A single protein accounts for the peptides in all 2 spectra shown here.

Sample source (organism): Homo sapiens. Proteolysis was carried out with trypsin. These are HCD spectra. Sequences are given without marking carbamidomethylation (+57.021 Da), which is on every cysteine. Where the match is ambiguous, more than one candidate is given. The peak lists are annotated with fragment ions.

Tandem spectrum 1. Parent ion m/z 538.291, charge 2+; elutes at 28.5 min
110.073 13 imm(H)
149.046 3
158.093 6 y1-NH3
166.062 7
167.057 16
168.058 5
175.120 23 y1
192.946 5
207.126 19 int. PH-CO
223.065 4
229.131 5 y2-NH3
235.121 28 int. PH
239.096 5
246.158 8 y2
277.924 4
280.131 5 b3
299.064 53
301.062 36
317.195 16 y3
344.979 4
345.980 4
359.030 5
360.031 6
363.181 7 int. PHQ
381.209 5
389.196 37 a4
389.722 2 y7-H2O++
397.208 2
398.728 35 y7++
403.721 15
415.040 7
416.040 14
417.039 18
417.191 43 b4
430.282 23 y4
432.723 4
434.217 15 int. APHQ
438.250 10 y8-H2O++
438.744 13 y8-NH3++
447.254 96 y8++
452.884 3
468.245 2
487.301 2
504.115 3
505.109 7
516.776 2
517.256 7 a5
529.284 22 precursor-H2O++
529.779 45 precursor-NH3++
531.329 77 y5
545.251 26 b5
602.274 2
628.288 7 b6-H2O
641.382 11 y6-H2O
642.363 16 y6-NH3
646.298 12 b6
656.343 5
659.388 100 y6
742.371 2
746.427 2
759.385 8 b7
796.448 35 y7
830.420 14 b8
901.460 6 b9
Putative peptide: (pyro)-QAPHQTLAAR
Probability: 99%

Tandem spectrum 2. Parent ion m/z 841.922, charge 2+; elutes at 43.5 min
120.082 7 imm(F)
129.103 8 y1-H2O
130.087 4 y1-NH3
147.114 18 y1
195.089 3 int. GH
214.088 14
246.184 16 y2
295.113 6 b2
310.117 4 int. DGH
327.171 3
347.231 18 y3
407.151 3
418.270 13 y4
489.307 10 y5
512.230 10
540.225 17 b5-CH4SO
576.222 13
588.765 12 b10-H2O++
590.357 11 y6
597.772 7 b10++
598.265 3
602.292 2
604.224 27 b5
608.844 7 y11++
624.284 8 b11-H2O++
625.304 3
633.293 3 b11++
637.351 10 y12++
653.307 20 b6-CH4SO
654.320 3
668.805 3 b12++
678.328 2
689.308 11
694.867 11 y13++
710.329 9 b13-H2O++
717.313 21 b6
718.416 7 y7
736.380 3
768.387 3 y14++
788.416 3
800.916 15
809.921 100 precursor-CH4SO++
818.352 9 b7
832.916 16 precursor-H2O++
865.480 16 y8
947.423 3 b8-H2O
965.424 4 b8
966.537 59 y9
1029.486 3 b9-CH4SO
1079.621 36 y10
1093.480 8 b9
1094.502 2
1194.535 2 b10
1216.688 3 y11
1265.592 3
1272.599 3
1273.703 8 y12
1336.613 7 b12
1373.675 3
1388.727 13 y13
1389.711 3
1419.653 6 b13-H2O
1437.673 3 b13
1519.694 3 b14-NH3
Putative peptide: FM(ox)DGHITFQTAATVK
Probability: 99%

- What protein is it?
  Lysosome-associated membrane glycoprotein 3 (LAMP3, Q9UQV4).

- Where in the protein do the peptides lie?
  QAPHQTLAAR (58-67), FMDGHITFQTAATVK (68-82).

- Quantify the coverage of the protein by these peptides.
  The peptides include 25 of the 416 residues of the protein (6%).